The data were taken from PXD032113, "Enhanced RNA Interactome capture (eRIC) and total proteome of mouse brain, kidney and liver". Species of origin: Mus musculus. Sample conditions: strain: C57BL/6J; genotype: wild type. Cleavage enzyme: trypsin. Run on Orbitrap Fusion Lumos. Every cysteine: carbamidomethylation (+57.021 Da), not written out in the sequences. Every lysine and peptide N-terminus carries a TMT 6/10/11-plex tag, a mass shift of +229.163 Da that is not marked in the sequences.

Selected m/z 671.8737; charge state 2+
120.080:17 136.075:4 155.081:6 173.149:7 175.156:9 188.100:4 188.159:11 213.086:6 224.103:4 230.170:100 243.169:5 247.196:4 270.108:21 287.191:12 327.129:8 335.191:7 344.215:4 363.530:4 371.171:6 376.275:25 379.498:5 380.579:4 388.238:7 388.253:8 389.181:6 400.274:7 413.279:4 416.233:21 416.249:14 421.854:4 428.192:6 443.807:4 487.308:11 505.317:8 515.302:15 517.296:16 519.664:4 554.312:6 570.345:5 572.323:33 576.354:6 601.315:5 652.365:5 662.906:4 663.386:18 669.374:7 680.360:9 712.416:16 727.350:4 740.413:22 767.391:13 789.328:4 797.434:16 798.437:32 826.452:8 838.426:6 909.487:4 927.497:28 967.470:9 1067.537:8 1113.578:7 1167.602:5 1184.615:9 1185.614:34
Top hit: WTYSAEK, 99%
Formula: C57[13C]8H97N11[15N]2O17; Monoisotopic mass: 1341.7334 Da; Precursor mass error: -0.4 ppm; Matched intensity: 40%; Bonds covered: 6 of 6; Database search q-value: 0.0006; From protein: FGGY carbohydrate kinase domain-containing protein (Fggy, A2AJL3); Measured neutral mass: 1341.733 Da; Order not fixed by the main ion series: none
Ion assignments:
136.075  immonium Y
230.170  intact tag
376.275  y1
388.253  a1
416.249  b1
487.308  y2-H2O
505.317  y2
517.296  b2
576.354  y3
652.365  a3
663.386  y4
680.360  b3
767.391  b4
826.452  y5
838.426  b5
909.487  y6-H2O
927.497  y6
967.470  b6